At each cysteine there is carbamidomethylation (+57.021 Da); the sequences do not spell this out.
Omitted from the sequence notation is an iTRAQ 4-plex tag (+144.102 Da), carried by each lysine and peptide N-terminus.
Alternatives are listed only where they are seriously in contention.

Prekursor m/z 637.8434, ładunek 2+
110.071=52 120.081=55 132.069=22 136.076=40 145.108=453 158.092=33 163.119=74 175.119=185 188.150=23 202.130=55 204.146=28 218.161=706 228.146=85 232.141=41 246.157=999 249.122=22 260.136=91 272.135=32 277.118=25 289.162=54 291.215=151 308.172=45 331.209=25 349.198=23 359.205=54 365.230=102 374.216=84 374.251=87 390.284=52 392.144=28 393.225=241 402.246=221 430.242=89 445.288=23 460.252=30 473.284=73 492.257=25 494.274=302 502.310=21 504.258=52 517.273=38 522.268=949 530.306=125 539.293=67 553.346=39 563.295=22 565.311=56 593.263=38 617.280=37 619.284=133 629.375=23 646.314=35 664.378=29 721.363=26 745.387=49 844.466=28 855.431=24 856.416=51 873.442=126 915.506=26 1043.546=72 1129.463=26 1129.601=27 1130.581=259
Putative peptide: SGLQVEDLNR [99%]
Mods: only the fixed ones
Molecular formula: C50[13C]3H91N16[15N]O19
Mass error: -2.0 ppm
Cleavages seen: 8 of 9
Observed mass: 1273.672 Da
Order taken from the database: L8-N9
Annotation:
110.071=52 [?] 120.081=55 [?] 132.069=22 [?] 136.076=40 [?] 145.108=453 [cleaved tag] 158.092=33 [y1-NH3] 163.119=74 [?] 175.119=185 [y1] 188.150=23 [?] 202.130=55 [?] 204.146=28 [a1] 218.161=706 [?] 228.146=85 [?] 232.141=41 [b1] 246.157=999 [?] 249.122=22 [?] 260.136=91 [?] 272.135=32 [y2-NH3] 277.118=25 [?] 289.162=54 [b2] 291.215=151 [?] 308.172=45 [?] 331.209=25 [?] 349.198=23 [?] 359.205=54 [?] 365.230=102 [?] 374.216=84 [?] 374.251=87 [a3] 390.284=52 [?] 392.144=28 [?] 393.225=241 [?] 402.246=221 [b3] 430.242=89 [?] 445.288=23 [?] 460.252=30 [?] 473.284=73 [?] 492.257=25 [?] 494.274=302 [?] 502.310=21 [a4] 504.258=52 [?] 517.273=38 [y4] 522.268=949 [?] 530.306=125 [b4] 539.293=67 [?] 553.346=39 [?] 563.295=22 [?] 565.311=56 [?] 593.263=38 [?] 617.280=37 [?] 619.284=133 [?] 629.375=23 [b5] 646.314=35 [y5] 664.378=29 [?] 721.363=26 [?] 745.387=49 [y6] 844.466=28 [?] 855.431=24 [b7-H2O] 856.416=51 [b7-NH3] 873.442=126 [b7] 915.506=26 [?] 1043.546=72 [y9] 1129.463=26 [?] 1129.601=27 [?] 1130.581=259 [?]

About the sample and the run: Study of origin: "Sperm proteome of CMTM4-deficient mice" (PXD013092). In terms of species, the sample is from Mus musculus. Conditions of this sample: material: sperm; itraq mix: Cmtm4 knockout and wild type. Protease: trypsin. Instrument for these spectra: Q Exactive.